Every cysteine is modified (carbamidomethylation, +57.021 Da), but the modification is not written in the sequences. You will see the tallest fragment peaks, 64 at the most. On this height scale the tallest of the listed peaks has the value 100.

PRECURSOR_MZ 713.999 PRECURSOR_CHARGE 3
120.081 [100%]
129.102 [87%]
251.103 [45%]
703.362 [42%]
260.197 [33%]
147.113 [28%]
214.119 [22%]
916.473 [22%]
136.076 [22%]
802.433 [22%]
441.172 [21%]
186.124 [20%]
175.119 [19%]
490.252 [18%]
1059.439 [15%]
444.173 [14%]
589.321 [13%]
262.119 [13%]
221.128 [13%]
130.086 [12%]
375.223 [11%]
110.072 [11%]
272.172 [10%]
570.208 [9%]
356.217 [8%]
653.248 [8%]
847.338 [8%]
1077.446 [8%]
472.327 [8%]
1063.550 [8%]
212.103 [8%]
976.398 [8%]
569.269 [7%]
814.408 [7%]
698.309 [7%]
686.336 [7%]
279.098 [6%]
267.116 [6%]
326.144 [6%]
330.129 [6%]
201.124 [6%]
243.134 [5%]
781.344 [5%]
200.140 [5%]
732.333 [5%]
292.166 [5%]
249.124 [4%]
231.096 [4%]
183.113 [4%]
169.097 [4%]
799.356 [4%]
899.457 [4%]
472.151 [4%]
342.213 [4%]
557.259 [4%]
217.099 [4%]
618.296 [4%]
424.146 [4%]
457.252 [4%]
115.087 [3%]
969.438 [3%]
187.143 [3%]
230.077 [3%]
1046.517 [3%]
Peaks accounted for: 147.113 y1+ +K, 260.197 y2+ +I, 375.223 y3+ +D, 490.252 y4+ +D, 589.321 y5+ +V, 703.362 y6+ +N, 802.433 y7+ +V, 916.473 y8+ +N, 1063.550 y9+ +F, 279.098 b2+ +DY, 618.296 b5+ +KPN, 732.333 b6+ +N, 976.398 b8+ +DE, 1077.446 b9+ +T, 129.102 y1-H2O+, 130.086 y1-NH3+, 686.336 y6-NH3+, 899.457 y8-NH3+, 1046.517 y9-NH3+, 1059.439 b9-H2O+, 251.103 a2+, 186.124 NV-CO internal, 212.103 PN internal, 214.119 NV internal, 221.128 TF-CO internal, 230.077 ND internal, 231.096 ET internal, 249.124 TF internal, 262.119 FN internal, 292.166 YK internal, 326.144 PNN internal, 330.129 VDD internal, 441.172 PNND internal, 444.173 NVDD internal, 570.208 PNNDE internal, 120.081 imm. F, 136.076 imm. Y
First choice: DYKPNNDETFNVNVDDIK
Estimated probability: 0.99
Could also be: none
Mods: none; Matched intensity: 80%; Cleavages seen: 13 of 17; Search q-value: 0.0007; From protein: 5'-3' exoribonuclease 1 (LOC118281725, A0A9R0F1X0); Location: 375-392; Species: Spodoptera frugiperda

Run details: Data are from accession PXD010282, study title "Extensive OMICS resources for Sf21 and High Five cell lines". Organisms in this study: Spodoptera frugiperda and Trichoplusia ni. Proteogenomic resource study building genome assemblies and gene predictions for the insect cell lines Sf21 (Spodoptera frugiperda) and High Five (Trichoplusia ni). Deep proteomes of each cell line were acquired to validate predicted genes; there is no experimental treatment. Sample details: strain: Sf21; material: cells; extract: tryptic peptides, high pH reversed-phase prefractionated; method: MaxQuant Andromeda peak list, HCD FTMS. The protease used was trypsin. The software merged each recognised isotope cluster into one peak at charge 1.